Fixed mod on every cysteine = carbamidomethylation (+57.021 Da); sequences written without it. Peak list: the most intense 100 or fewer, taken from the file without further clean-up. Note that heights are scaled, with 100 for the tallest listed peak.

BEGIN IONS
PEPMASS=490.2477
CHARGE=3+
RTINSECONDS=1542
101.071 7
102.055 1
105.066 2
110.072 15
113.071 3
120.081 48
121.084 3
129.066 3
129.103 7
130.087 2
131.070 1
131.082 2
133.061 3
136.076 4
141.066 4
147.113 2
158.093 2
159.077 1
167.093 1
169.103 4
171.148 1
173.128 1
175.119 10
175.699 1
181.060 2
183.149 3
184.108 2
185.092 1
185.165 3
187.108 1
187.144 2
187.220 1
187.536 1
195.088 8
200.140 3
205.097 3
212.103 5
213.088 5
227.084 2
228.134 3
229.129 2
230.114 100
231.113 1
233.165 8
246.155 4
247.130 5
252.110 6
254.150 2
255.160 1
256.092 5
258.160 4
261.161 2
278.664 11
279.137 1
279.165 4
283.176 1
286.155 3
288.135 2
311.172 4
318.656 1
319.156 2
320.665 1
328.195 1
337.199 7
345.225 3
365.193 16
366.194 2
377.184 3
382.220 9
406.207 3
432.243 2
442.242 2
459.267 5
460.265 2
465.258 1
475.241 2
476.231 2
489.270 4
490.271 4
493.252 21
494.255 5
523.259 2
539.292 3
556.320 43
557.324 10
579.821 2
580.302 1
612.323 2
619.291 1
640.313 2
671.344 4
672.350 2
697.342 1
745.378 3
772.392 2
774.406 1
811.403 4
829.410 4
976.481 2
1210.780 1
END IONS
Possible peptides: {"HGGIQFGTDPNVAR": "99%"}
Modifications: none
Elemental formula: C63H97N21O20
Monoisotopic mass: 1467.7219 Da
Error: -0.4 ppm
Explained intensity: 58%
Bonds covered: 12 of 13
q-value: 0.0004
Order taken from the database: H1-G2
Fragment annotation:
* 175.12 = y1
* 246.16 = y2
* 345.23 = y3
* 459.27 = y4
* 556.32 = y5
* 278.66 = y5 2+
* 671.34 = y6
* 772.39 = y7
* 829.41 = y8
* 976.48 = y9
* 195.09 = b2
* 252.11 = b3
* 365.19 = b4
* 493.25 = b5
* 247.13 = b5 2+
* 640.31 = b6
* 320.67 = b6 2+
* 697.34 = b7
* 158.09 = y1-NH3
* 229.13 = y2-NH3
* 328.20 = y3-NH3
* 442.24 = y4-NH3
* 539.29 = y5-NH3
* 811.40 = y8-H2O
* 406.21 = y8-H2O 2+
* 475.24 = b5-H2O
* 476.23 = b5-NH3
* 167.09 = a2
* 337.20 = a4
* 465.26 = a5
* 612.32 = a6
* 131.08 = int(GT-CO)
* 141.07 = int(GT-H2O)
* 159.08 = int(GT)
* 184.11 = int(PN-CO)
* 185.09 = int(DP-CO)
* 205.10 = int(FG)
* 212.10 = int(PN)
* 213.09 = int(DP)
* 228.13 = int(GGI)
* 311.17 = int(PNV)
* 101.07 = imm Q
* 110.07 = imm H
* 120.08 = imm F
* 121.08 = imm F iso1
* 279.17 = y5 2+ iso1
* 366.19 = b4 iso1
* 494.26 = b5 iso1
* 557.32 = y5 iso1
* 672.35 = y6 iso1

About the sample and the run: Cleavage enzyme: trypsin. Spectra were acquired by HCD fragmentation; the instrument was Q Exactive HF.